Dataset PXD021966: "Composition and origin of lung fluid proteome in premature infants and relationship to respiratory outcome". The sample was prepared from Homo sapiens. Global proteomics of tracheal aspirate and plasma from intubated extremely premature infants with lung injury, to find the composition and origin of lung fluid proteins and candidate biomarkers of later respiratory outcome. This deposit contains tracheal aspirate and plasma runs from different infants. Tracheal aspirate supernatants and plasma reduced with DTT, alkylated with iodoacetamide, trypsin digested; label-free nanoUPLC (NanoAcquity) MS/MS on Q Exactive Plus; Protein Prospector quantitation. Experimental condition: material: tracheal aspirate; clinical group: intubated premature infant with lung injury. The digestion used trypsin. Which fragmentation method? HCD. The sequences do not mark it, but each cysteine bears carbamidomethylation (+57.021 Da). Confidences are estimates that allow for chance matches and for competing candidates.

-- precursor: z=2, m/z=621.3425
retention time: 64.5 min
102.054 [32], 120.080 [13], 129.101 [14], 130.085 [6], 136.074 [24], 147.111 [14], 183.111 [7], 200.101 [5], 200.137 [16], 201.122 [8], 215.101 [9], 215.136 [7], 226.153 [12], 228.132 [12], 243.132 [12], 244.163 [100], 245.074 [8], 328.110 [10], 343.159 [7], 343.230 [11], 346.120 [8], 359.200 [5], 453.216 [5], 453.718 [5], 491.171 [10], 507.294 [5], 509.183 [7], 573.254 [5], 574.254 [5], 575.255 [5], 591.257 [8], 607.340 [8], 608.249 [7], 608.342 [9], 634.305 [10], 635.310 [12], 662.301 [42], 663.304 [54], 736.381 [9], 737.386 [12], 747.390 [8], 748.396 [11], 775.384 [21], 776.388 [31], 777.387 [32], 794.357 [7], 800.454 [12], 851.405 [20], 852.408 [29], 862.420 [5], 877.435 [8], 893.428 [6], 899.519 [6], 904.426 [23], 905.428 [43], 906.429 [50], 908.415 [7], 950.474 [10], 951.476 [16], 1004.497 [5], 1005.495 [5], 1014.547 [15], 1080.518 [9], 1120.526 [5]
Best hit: NLDVSLQLPSR
Certainty: outside chance
Alternative assignments: NLDVSIQLPSR, outside chance
I/L variants: identical fragment masses.
Identified fragments for the leading candidate: 200.14 (a2); 1014.55 (y9); 800.45 (y7); 228.13 (b2); 343.16 (b3); 899.52 (y8); 359.20 (y3)